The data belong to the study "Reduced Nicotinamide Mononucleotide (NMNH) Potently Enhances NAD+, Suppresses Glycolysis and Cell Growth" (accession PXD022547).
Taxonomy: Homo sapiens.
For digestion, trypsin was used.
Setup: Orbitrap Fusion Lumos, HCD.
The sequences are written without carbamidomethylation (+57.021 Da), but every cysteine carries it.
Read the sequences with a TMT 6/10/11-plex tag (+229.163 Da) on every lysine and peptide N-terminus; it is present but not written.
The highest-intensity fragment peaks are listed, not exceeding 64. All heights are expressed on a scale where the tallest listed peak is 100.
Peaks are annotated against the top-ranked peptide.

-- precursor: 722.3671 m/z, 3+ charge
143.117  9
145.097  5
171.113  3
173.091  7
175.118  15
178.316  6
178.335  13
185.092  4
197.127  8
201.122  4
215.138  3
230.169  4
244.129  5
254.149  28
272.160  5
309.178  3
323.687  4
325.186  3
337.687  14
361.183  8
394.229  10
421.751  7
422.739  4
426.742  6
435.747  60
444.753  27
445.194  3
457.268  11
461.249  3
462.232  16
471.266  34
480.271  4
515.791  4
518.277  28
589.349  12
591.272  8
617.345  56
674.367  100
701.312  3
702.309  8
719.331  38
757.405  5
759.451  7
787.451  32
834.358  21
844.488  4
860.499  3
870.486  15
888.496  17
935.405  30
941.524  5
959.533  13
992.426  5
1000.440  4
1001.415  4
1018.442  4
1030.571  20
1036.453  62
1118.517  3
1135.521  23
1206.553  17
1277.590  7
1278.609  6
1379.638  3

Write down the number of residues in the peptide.
Peptide length = 20 residues.

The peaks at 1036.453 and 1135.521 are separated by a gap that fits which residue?
The residue mass of valine (V) is 99.068, which matches the gap of 99.068.

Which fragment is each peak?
[(175.118, "y1"), (361.183, "y3"), (462.232, "y4"), (591.272, "y5"), (719.331, "y6"), (834.358, "y7"), (935.405, "y8"), (1036.453, "y9"), (1135.521, "y10"), (1206.553, "y11"), (1277.590, "y12"), (518.277, "b4"), (617.345, "b5"), (674.367, "b6"), (787.451, "b7"), (888.496, "b8"), (959.533, "b9"), (1030.571, "b10"), (702.309, "y6-NH3"), (1018.442, "y9-H2O"), (870.486, "b8-H2O"), (941.524, "b9-H2O"), (589.349, "a5"), (759.451, "a7"), (860.499, "a8"), (143.117, "int GL-CO"), (145.097, "int TA-CO"), (171.113, "int GL"), (173.091, "int TA"), (197.127, "int LT-H2O"), (201.122, "int VT"), (215.138, "int LT"), (244.129, "int SGV"), (254.149, "int GLT-H2O"), (272.160, "int GLT"), (230.169, "cleaved tag")]

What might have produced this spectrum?
GSSGVGLTAAVTTDQETGER
Confidence: very high
Runners-up: n/a

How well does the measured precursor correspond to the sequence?
The theoretical value, m/z 722.3676, yields a relative error of -0.7 ppm.